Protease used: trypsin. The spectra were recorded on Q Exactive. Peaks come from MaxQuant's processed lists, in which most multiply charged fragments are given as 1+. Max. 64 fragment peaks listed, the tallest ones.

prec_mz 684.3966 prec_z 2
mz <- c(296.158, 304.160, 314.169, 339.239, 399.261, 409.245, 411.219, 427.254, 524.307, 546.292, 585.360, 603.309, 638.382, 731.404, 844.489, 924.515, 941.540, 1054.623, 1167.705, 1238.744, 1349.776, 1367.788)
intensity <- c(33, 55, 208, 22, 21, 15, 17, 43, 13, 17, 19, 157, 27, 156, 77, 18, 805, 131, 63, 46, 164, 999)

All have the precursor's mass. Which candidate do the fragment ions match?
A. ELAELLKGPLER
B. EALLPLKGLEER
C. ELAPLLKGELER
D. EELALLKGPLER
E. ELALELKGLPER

B, sequence EALLPLKGLEER. Matching b and y ions: 4 for A, 12 for B, 10 for C, 2 for D and 6 for E.

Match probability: 99%
Ions assigned:
| m/z | ion |
|---|---|
| 296.158 | b3-H2O |
| 304.160 | y2 |
| 314.169 | b3 |
| 339.239 | int PLK |
| 399.261 | a4 |
| 409.245 | b4-H2O |
| 427.254 | b4 |
| 524.307 | b5 |
| 546.292 | y4 |
| 603.309 | y5 |
| 638.382 | int PLKGLE |
| 731.404 | y6 |
| 844.489 | y7 |
| 924.515 | y8-NH3 |
| 941.540 | y8 |
| 1054.623 | y9 |
| 1167.705 | y10 |
| 1238.744 | y11 |
| 1367.788 | precursor |